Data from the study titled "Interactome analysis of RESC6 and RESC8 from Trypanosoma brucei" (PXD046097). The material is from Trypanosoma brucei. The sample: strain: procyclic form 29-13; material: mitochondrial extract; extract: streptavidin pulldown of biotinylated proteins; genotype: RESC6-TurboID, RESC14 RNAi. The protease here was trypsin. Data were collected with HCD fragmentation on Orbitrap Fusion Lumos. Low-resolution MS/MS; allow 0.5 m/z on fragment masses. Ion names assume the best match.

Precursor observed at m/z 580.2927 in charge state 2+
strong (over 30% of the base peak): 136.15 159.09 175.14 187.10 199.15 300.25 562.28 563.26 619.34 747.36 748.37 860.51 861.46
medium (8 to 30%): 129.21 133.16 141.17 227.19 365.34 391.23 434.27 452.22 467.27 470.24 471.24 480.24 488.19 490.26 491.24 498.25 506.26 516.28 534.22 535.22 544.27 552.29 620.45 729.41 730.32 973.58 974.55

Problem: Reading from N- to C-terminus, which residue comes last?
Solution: Arginine, R.

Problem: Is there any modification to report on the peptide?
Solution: None to report.

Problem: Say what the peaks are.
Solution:
ion	m/z
y1	175.14
y3	490.26
y4	619.34
y5	747.36
y6	860.51
y7	973.58
b2	187.10
b3	300.25
y5-18	729.41
y5-17	730.32
y5-18^2	365.34
y4 iso1	620.45
y5 iso1	748.37
y6 iso1	861.46
y7 iso1	974.55

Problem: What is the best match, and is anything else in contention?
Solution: DALLQEWER, 99%

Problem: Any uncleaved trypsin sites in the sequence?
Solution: No site was missed.

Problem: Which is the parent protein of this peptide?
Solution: Uncharacterized protein (Tb11.01.2340, Q383M2), residues 262 to 270.

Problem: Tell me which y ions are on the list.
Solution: y1, y3, y4, y5, y6 and y7.